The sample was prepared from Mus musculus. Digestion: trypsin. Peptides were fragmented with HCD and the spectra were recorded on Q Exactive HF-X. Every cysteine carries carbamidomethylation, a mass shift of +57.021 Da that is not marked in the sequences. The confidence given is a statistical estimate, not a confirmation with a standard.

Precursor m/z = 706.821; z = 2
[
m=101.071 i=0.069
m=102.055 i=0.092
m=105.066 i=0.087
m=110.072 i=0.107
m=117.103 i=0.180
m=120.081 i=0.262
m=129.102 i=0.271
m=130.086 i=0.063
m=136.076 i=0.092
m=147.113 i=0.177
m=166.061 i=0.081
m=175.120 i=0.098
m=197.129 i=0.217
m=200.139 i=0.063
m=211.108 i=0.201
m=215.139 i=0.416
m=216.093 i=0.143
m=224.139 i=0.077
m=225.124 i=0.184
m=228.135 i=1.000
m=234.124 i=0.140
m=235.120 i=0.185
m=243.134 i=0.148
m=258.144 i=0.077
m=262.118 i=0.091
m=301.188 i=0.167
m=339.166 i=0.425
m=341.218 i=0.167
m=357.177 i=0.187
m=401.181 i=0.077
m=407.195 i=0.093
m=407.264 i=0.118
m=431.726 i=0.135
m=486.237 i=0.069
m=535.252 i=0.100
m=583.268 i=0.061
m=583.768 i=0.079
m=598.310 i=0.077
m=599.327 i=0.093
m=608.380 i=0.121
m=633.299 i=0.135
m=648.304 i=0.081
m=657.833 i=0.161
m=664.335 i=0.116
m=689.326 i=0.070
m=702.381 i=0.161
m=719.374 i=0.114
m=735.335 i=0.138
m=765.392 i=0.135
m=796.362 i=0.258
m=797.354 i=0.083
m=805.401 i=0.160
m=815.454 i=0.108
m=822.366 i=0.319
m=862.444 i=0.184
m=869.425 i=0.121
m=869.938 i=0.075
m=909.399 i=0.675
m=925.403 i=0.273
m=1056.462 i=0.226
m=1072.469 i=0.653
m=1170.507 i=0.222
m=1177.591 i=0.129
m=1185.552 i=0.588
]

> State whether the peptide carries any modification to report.
None.

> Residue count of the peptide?
12 residues in total.

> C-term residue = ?
K = lysine.

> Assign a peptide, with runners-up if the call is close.
1. ELNFSSAEQMEK - 99%

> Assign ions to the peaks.
101.071 = Q immonium, 102.055 = a_1, 120.081 = F immonium, 129.102 = y_1-H2O, 130.086 = y_1-NH3, 147.113 = y_1, 215.139 = a_2, 225.124 = b_2-H2O, 243.134 = b_2, 258.144 = y_2-H2O, 339.166 = b_3-H2O, 357.177 = b_3, 407.195 = y_3, 486.237 = b_4-H2O, 535.252 = y_4, 633.299 = y_11-H2O^2, 735.335 = y_6, 822.366 = y_7, 909.399 = y_8, 1056.462 = y_9, 1170.507 = y_10
Probable second peptide in the scan: VQIFEYNENTR, charge 2, m/z 706.85; its peaks: 175.120 = y_1, 228.135 = b_2, 341.218 = b_3, 796.362 = y_6, 925.403 = y_7, 1072.469 = y_8, 1185.552 = y_9